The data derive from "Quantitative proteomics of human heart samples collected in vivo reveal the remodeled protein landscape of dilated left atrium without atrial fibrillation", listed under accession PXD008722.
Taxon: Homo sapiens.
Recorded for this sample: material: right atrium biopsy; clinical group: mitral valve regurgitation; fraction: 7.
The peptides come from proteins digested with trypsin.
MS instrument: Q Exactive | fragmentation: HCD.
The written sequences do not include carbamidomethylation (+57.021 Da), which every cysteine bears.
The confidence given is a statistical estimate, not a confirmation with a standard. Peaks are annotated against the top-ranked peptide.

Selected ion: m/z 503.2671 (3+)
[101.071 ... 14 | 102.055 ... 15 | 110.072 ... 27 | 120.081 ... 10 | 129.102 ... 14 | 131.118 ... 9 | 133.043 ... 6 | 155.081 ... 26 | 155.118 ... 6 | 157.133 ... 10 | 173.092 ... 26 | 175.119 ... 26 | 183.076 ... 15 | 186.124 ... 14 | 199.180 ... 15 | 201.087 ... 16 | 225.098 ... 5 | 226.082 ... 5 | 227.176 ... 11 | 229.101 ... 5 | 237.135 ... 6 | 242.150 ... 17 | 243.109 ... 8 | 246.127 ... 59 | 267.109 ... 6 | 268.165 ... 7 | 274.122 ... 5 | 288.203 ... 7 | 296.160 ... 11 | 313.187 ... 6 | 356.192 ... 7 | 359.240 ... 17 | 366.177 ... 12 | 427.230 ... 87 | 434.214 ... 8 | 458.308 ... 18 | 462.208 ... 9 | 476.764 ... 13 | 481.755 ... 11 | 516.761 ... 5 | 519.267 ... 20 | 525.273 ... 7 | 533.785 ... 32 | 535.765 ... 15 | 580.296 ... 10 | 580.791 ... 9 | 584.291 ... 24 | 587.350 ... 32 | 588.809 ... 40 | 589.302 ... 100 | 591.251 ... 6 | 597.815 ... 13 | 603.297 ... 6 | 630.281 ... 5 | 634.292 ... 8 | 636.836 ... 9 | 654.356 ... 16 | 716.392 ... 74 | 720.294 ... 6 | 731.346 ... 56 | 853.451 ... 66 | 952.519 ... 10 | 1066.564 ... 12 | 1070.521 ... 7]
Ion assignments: 175.119: y1 +R, 288.203: y2 +L, 359.240: y3 +A, 458.308: y4 +V, 587.350: y5 +E, 716.392: y6 +E, 853.451: y7 +H, 427.230: y7++, 952.519: y8 +V, 476.764: y8++, 1066.564: y9 +N, 533.785: y9++, 597.815: y10++ +Q, 654.356: y11++ +L, 201.087: b2 +EA, 525.273: y9-NH3++, 588.809: y10-H2O++, 589.302: y10-NH3++, 183.076: b2-H2O, 296.160: b3-H2O, 102.055: a1, 173.092: a2, 237.135: internal-VH, 242.150: internal-LQ, 243.109: internal-QN, 267.109: internal-HE, 313.187: internal-ALQ, 356.192: internal-LQN, 366.177: internal-VHE, 101.071: imm. Q, 110.072: imm. H
Candidate sequences:
1. EALQNVHEEVALR	firm
Formula: C64H106N20O22
Theoretical neutral mass: 1506.7791 Da
Bonds covered: 11 of 12
Source protein: Arsenite methyltransferase (AS3MT, Q9HBK9)
Taxon: Homo sapiens
Neutral mass: 1506.779 Da